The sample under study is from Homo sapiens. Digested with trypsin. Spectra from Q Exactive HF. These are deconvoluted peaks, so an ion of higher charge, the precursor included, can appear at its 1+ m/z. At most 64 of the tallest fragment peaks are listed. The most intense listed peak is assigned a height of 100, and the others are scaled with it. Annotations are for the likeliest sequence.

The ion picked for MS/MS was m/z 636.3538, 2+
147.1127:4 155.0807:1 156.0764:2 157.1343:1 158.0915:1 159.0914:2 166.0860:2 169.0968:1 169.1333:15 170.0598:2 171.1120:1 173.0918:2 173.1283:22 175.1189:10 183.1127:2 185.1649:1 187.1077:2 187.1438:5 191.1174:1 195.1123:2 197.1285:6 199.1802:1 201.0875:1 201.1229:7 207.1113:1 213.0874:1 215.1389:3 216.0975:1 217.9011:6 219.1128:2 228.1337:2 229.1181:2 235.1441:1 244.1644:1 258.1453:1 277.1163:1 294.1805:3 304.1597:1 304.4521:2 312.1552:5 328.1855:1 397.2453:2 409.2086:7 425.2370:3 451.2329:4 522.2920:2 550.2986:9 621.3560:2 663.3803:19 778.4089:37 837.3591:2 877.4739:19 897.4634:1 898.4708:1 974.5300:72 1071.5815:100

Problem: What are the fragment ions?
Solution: 1071.5815 = y_9; 974.5300 = y_8; 778.4089 = y_6; 173.1283 = a_2; 877.4739 = y_7; 663.3803 = y_5; 169.1333 = internal-VP-CO; 175.1189 = y_1; 550.2986 = y_4; 201.1229 = b_2; 409.2086 = internal-PPVD; 197.1285 = internal-VP; 312.1552 = internal-PVD; 451.2329 = y_3; 425.2370 = internal-PVDI; 294.1805 = internal-VPP; 195.1123 = internal-PP; 522.2920 = internal-PPVDI; 621.3560 = internal-PPVDIV; 183.1127 = b_2-H2O; 229.1181 = internal-DI; 277.1163 = internal-FE; 304.1597 = y_2; 158.0915 = y_1-NH3; 328.1855 = internal-VDI

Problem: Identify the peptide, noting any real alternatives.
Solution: TVPPVDIVFER
Assignment confidence: very strong